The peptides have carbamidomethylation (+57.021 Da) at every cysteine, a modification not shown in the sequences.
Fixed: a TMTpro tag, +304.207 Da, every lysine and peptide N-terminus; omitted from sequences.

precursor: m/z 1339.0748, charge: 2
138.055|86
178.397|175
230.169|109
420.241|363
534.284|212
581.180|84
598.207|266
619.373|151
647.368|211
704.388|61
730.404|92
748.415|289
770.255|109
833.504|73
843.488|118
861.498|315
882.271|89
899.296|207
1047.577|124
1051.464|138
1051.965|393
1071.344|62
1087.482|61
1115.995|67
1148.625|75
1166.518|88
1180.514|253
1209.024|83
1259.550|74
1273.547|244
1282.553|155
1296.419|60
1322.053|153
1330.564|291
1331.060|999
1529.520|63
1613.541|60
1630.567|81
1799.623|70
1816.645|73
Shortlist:
1) DNLTLWTSENQGDEGDAGEGEN with a sodium ion in place of a proton (+21.982 Da); the site is not settled [very likely]
Organism: Homo sapiens
Observed mass: 2676.135 Da
Annotated peaks:
138.055|86 ?
178.397|175 ?
230.169|109 ?
420.241|363 b1
534.284|212 b2
581.180|84 y6-NH3
598.207|266 y6
619.373|151 a3
647.368|211 b3
704.388|61 ?
730.404|92 b4-H2O
748.415|289 b4
770.255|109 y8
833.504|73 a5
843.488|118 b5-H2O
861.498|315 b5
882.271|89 y9-NH3
899.296|207 y9
1047.577|124 b6
1051.464|138 ?
1051.965|393 ?
1071.344|62 y11
1087.482|61 ?
1115.995|67 ?
1148.625|75 b7
1166.518|88 ?
1180.514|253 ?
1209.024|83 ?
1259.550|74 ?
1273.547|244 ?
1282.553|155 ?
1296.419|60 y13-NH3
1322.053|153 ?
1330.564|291 precursor-NH3^2
1331.060|999 ?
1529.520|63 y15
1613.541|60 y16-NH3
1630.567|81 y16
1799.623|70 y17-NH3
1816.645|73 y17

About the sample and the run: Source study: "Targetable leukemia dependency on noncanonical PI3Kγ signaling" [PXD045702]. Species of origin: Homo sapiens. Experimental condition: extract: phosphopeptide enrichment (Fe-NTA). The enzyme used for digestion was trypsin. Instrument: Orbitrap Fusion Lumos, HCD.